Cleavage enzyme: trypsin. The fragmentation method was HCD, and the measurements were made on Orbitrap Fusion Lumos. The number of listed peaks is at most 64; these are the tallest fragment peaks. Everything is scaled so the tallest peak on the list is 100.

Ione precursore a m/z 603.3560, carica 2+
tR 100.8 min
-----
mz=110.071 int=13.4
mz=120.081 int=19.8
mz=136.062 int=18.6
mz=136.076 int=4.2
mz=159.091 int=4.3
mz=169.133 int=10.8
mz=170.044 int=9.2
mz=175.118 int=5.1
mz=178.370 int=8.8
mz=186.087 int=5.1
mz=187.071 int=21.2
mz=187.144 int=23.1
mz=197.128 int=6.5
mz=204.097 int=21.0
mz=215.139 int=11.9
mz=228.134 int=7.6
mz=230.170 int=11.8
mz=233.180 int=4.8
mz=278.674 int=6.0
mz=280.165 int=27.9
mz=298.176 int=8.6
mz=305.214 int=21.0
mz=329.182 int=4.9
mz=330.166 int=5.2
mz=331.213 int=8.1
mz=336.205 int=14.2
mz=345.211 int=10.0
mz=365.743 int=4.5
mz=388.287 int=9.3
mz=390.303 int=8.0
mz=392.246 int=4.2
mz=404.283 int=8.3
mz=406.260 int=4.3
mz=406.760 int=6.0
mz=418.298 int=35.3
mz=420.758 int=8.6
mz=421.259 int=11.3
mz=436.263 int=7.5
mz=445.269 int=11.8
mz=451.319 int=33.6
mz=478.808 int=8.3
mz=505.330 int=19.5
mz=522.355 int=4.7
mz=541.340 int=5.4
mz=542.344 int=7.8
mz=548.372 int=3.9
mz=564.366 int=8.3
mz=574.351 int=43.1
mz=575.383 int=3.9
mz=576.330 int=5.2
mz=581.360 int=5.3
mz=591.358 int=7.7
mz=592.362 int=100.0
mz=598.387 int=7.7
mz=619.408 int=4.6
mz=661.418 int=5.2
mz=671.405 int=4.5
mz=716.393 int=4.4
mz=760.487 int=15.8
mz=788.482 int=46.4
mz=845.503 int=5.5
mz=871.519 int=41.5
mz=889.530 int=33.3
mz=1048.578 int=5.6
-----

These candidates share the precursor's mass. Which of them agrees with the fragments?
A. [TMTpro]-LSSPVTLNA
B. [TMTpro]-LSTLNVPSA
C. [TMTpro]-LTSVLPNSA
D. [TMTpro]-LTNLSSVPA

[TMTpro]-LSSPVTLNA, choice A. b and y ions matched in the spectrum: 6 for A, 2 for B, 1 for C and 1 for D.

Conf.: secure
Labelled peaks:
  169.133 int PV-CO
  186.087 y2-H2O
  187.071 y2-NH3
  187.144 int TL-CO
  197.128 int PV
  204.097 y2
  215.139 int TL
  228.134 int LN
  280.165 int PVT-H2O
  298.176 int PVT
  305.214 whole tag
  329.182 int TLN
  390.303 a1
  418.298 b1
  505.330 b2
  564.366 a3
  574.351 b3-H2O
  592.362 b3
  671.405 b4-H2O
  760.487 a5
  788.482 b5
  871.519 b6-H2O
  889.530 b6